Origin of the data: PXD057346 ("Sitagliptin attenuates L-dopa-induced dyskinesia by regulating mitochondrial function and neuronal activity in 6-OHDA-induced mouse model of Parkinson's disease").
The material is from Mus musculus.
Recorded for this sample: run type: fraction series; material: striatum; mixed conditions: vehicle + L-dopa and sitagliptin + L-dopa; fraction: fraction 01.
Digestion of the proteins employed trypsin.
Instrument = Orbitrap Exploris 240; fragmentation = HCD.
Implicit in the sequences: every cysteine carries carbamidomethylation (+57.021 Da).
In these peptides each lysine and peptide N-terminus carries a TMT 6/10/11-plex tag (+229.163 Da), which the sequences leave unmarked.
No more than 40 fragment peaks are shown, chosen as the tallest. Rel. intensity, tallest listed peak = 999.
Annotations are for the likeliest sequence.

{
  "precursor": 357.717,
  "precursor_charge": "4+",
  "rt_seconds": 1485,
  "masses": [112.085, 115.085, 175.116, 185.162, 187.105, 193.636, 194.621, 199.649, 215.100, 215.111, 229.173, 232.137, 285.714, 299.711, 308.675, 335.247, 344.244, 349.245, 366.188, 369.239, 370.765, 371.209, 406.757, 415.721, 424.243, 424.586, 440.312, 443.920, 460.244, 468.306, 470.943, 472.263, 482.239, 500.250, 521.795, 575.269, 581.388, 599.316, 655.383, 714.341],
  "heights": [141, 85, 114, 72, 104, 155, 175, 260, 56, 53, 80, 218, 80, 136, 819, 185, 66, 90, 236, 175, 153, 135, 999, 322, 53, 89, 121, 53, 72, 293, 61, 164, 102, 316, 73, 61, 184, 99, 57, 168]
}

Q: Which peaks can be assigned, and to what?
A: 175.116 -> y1, 232.137 -> y2, 194.621 -> y3(2+), 308.675 -> y5(2+), 366.188 -> y6(2+), 415.721 -> y7(2+), 472.263 -> y8(2+), 521.795 -> y9(2+), 193.636 -> b1(2+), 299.711 -> b3(2+), 349.245 -> b4(2+), 406.757 -> b5(2+), 215.111 -> y2-NH3, 371.209 -> y3-NH3, 500.250 -> y4-NH3, 599.316 -> y5-NH3, 714.341 -> y6-NH3, 468.306 -> b2-NH3, 581.388 -> b3-NH3, 187.105 -> int(VD-CO), 215.100 -> int(VD), 112.085 -> imm. R-NH3

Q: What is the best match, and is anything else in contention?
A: RVLVDVERGR [99%]

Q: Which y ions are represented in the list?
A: y1, y2, y3, y5, y6, y7, y8 and y9.

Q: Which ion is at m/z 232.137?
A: m/z 232.137 is labelled y2, which refers to the last 2 residues (GR), charge 1+.